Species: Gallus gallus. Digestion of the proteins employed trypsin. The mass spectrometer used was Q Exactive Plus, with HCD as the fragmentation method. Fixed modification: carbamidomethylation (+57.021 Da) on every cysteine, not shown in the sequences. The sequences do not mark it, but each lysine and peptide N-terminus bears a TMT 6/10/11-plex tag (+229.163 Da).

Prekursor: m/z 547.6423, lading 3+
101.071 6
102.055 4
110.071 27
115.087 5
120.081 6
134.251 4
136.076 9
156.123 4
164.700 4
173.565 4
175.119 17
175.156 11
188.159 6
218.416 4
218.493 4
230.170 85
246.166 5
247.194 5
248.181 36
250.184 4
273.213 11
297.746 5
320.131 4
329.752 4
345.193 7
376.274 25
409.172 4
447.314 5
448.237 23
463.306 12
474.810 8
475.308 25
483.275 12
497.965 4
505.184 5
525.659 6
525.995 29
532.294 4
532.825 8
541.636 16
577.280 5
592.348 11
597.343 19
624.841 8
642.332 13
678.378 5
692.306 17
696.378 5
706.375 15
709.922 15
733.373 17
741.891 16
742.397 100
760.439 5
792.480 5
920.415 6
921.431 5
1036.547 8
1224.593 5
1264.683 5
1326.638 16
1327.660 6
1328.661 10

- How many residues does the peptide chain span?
  Residues: 7.

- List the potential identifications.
  W[+31.9898]EDKESK
Estimated confidence: highly likely, 90%

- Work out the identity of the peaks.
  230.17 tag ion
475.31 y4 2+
376.27 y1
448.24 b1
597.34 y6 2+
692.31 b3
541.64 prec-H2O 3+
463.31 y2
592.35 y3
532.83 y5 2+
577.28 b2
102.06 immonium E

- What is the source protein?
  Transcription factor ETV6 (ETV6, A0A8V0ZUM0), residues 395 to 401 (not unique: other genes encoding it, 1).

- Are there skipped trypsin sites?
  Yes, 1: after K4.

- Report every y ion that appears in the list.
  y1, y2, y3, y4, y5 and y6.

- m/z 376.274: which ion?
  Assignment for m/z 376.274: y1, i.e. the last residue (K), charge 1+.